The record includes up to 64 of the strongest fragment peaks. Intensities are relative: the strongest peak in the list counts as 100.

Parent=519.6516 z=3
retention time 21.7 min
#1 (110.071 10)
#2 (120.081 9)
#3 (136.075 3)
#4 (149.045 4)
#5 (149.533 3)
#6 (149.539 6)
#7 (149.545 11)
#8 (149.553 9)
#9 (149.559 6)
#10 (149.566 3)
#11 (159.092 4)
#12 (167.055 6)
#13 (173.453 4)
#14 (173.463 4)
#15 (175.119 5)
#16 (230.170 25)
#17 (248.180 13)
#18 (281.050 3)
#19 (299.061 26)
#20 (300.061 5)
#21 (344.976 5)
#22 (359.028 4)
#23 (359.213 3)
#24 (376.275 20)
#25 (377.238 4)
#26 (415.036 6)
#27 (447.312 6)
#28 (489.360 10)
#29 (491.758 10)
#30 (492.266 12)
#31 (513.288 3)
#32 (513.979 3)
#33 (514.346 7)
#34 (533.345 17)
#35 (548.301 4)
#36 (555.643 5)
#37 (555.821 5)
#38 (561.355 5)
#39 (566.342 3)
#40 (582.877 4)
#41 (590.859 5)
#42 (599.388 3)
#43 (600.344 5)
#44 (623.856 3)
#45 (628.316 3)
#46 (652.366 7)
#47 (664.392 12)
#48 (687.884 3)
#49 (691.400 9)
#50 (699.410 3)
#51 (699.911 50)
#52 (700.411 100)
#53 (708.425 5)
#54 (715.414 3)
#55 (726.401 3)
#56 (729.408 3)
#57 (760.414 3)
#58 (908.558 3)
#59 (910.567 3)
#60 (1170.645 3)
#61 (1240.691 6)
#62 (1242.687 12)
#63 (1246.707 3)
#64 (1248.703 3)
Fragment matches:
120.081,imm. F
230.170,tag ion
376.275,y1
377.238,b1
447.312,y2
492.266,b2
513.979,prec-NH3+++
533.345,y5++
555.821,b5++
561.355,y3
590.859,y6++
691.400,y4-NH3
708.425,y4
Peptide call: (tmt)-FDK(tmt)FNAK(tmt) (prob. 0.99)
Elemental formula: C65[13C]12H120N13[15N]3O17; Error: -0.1 ppm; Bonds covered: 6 of 6; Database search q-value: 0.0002; Protein match: AMP deaminase 2 (AMPD2, Q01433); Organism: Homo sapiens; Order not fixed by the main ion series: none

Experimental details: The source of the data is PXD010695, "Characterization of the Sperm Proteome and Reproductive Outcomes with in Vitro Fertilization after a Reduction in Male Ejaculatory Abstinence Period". Taxonomy: Homo sapiens. Experimental condition: material: sperm from semen; clinical group: normal. Protein digestion was performed with trypsin. The measurements used Orbitrap Fusion as the mass spectrometer and HCD for fragmentation.